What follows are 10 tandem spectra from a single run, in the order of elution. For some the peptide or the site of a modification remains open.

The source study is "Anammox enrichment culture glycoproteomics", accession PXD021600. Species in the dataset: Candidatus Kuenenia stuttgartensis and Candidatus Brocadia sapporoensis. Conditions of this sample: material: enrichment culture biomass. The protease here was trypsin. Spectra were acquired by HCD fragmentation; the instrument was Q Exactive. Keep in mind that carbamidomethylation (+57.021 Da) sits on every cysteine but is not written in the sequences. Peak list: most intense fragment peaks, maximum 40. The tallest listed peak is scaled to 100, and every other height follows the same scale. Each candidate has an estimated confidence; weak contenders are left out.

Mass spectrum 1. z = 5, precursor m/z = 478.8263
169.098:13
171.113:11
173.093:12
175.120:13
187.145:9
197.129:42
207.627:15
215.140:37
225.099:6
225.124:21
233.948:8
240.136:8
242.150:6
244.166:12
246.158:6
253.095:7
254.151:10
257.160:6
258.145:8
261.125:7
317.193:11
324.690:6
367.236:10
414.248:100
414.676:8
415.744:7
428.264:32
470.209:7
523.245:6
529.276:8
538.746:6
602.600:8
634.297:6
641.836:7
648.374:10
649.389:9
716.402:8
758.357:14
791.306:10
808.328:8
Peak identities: 175.12 y1 | 246.16 y2 | 317.19 y3 | 414.25 y4 | 207.63 y4^2+ | 529.28 y5 | 538.75 y10^2+ | 602.60 y17^3+ | 225.12 b2-18 | 215.14 a2 | 169.10 int PA | 171.11 int LG | 173.09 int TA | 225.10 int SH | 240.14 int PAA | 253.10 int HD
Putative IDs: {"ELGITAGSHSAHH[+15.9949]HESGHDPAAR": 0.10, "ELGITAGSHSAH[+15.9949]HHESGHDPAAR": 0.10, "ELGITAGSH[+15.9949]SAHHHESGHDPAAR": 0.10}
Same sequence; the site is what is uncertain.

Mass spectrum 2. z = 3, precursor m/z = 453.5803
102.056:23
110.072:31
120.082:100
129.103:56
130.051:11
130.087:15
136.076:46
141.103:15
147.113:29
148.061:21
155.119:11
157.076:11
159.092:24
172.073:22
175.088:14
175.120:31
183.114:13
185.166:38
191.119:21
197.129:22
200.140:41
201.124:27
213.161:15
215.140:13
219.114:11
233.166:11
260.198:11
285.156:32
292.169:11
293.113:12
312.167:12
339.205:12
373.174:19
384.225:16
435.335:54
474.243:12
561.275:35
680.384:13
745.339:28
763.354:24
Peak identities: 175.12 y1 | 474.24 y4 | 561.28 y5 | 763.35 y6 | 213.16 b2 | 384.23 b4 | 745.34 y6-18 | 373.17 y6-18^2+ | 185.17 a2 | 285.16 int IGN | 159.09 W immonium
Putative IDs: {"VIGNLVW[+15.9949]SNQGR": 0.90}
Mass error: +6.5 ppm

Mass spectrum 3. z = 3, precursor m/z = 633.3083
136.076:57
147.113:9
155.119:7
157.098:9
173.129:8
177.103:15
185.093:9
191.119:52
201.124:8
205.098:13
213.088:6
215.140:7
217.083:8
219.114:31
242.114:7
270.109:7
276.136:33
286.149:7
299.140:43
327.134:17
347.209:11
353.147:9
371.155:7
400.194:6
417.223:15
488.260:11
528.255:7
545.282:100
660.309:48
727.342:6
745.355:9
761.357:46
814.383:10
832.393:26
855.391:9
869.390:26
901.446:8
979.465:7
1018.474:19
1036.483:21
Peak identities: 417.22 y3 | 488.26 y4 | 545.28 y5 | 660.31 y6 | 761.36 y7 | 832.39 y8 | 979.47 y9 | 1036.48 y10 | 219.11 b2 | 276.14 b3 | 286.15 y2-17 | 400.19 y3-17 | 528.26 y5-17 | 814.38 y8-18 | 1018.47 y10-18 | 745.36 b8-18 | 901.45 b10-18 | 191.12 a2 | 157.10 int GV | 173.13 int TV-28 | 177.10 int FG-28 | 201.12 int TV | 205.10 int FG | 217.08 int TD
Putative IDs: {"AFGVEGTTVGFATDGANNR[+14.0157]": 0.85}
Mass error: +3.4 ppm

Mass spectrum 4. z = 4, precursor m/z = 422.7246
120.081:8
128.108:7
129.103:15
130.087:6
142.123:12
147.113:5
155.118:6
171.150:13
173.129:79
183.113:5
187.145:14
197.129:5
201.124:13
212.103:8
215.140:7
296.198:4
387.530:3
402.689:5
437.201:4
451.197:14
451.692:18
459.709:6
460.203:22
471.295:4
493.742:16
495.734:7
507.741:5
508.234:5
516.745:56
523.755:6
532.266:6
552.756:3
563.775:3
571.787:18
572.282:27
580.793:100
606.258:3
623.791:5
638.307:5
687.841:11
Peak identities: none made
Putative IDs: no peptide assigned

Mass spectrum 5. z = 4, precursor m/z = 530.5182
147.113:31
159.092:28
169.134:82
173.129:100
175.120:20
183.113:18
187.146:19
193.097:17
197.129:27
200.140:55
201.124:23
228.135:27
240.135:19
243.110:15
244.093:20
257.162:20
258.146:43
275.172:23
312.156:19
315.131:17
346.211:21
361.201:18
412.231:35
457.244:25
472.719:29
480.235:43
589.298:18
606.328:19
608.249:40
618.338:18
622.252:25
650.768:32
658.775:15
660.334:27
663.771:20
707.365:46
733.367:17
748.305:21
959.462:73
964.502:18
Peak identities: 175.12 y1 | 361.20 y2 | 618.34 y4 | 733.37 y5 | 959.46 y7 | 480.24 y7^2+ | 228.14 b2 | 200.14 a2 | 159.09 W immonium
Putative IDs: {"NINQWAVGYIPEDKEWR as its M+1 isotope": 0.85}

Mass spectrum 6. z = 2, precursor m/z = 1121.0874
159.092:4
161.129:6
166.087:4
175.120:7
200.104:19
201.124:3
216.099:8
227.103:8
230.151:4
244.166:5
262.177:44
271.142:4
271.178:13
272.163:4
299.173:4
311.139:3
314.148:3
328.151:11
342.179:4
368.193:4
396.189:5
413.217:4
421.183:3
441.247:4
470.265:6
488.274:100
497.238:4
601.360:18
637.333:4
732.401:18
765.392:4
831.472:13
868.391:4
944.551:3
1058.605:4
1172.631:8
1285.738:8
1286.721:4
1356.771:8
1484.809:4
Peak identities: none made
Putative IDs: none found

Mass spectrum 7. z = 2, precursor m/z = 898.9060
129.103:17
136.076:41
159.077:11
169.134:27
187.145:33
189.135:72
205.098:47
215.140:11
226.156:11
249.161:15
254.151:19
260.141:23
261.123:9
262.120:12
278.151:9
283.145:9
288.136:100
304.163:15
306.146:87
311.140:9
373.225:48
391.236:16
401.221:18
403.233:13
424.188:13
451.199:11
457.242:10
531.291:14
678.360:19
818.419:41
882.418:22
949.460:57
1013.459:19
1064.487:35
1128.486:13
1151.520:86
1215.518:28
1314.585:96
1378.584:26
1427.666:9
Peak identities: 189.14 y1 | 304.16 y2 | 403.23 y3 | 531.29 y4 | 678.36 y5 | 882.42 y7 | 1013.46 y8 | 1128.49 y9 | 1215.52 y10 | 1378.58 y11 | 205.10 b2 | 306.15 b3 | 818.42 y7-64 | 949.46 y8-64 | 1064.49 y9-64 | 1151.52 y10-64 | 1314.59 y11-64 | 1427.67 y12-64 | 288.14 b3-18 | 401.22 b4-18 | 278.15 a3 | 159.08 int GT | 187.15 int TI-28 | 215.14 int TI | 136.08 Y immonium
Putative IDs: {"FGTIYSDMGM[+15.9949]FQVDR[+14.0157]": 0.85}
Mass error: +3.6 ppm

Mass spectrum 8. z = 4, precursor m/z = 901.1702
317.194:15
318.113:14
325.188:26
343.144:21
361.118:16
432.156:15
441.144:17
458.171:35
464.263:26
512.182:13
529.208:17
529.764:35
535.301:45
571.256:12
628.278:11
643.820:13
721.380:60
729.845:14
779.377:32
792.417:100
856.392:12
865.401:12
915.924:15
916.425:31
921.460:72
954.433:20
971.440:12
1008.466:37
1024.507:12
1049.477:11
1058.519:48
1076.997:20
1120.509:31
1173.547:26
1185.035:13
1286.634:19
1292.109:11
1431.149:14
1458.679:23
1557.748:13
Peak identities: 317.19 y3 | 464.26 y4 | 535.30 y5 | 721.38 y6 | 792.42 y7 | 921.46 y8 | 1058.52 y9 | 529.76 y9^2+ | 1173.55 y10 | 1286.63 y11 | 643.82 y11^2+ | 1458.68 y13 | 729.85 y13^2+ | 1557.75 y14 | 779.38 y14^2+ | 865.40 y16^2+ | 915.92 y17^2+ | 1008.47 y19^2+ | 1077.00 y20^2+ | 1185.04 y22^2+ | 1292.11 y24^2+ | 1431.15 y26^2+ | 954.43 y26^3+ | 1049.48 y29^3+ | 325.19 b3 | 571.26 b5 | 856.39 b8 | 1120.51 b10 | 971.44 y18-17^2+ | 318.11 int MDA | 343.14 int PNM | 361.12 int NMD | 432.16 int NMDA | 458.17 int PNMD | 529.21 int PNMDA | 628.28 int PNMDAV | 916.43 y17^2+ 13C
Putative IDs: {"LPNMDAVDYTLESHGQTGDVGDLDHEAWAFAGR[+14.0157]": 0.85}
Mass error: +8.4 ppm

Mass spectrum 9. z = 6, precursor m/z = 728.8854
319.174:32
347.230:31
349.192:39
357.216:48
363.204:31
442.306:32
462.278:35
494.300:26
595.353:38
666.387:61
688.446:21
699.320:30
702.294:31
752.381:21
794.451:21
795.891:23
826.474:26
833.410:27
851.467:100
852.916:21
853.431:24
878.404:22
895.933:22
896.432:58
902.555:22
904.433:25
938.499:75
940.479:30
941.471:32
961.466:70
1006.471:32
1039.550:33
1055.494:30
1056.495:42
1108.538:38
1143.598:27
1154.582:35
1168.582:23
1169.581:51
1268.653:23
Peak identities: 349.19 y3 | 462.28 y4 | 688.45 y6 | 902.56 y8
Putative IDs: {"VMSFKPGETQDLHISEFLVDKDVSEIKDFQDVLIIAMK as its M+3 isotope": 0.60}

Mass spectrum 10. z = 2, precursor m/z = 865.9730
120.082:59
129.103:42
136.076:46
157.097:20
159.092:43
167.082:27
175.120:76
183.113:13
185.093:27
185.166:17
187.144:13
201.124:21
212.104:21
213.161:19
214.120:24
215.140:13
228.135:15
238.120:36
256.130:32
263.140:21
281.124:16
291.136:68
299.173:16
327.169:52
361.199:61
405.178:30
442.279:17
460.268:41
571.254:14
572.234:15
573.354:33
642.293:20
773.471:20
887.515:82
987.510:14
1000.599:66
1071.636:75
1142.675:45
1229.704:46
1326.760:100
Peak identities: 175.12 y1 | 361.20 y2 | 460.27 y3 | 573.35 y4 | 773.47 y6 | 887.52 y7 | 1000.60 y8 | 1071.64 y9 | 1142.68 y10 | 1229.70 y11 | 1326.76 y12 | 291.14 b2 | 405.18 b3 | 571.25 b5-18 | 572.23 b5-17 | 642.29 b6-18 | 263.14 a2 | 157.10 int PS-28 | 167.08 int PS-18 | 183.11 int SL-18 | 185.09 int PS | 185.17 int LV-28 | 201.12 int SL | 212.10 int NP | 213.16 int LV | 214.12 int VN | 228.14 int IN | 238.12 int PSA-18 | 256.13 int PSA | 299.17 int AIN | 327.17 int PSAA | 136.08 Y immonium | 159.09 W immonium
Putative IDs: {"[+27.9949]-YVNPSAAINSLLVWR": 0.80}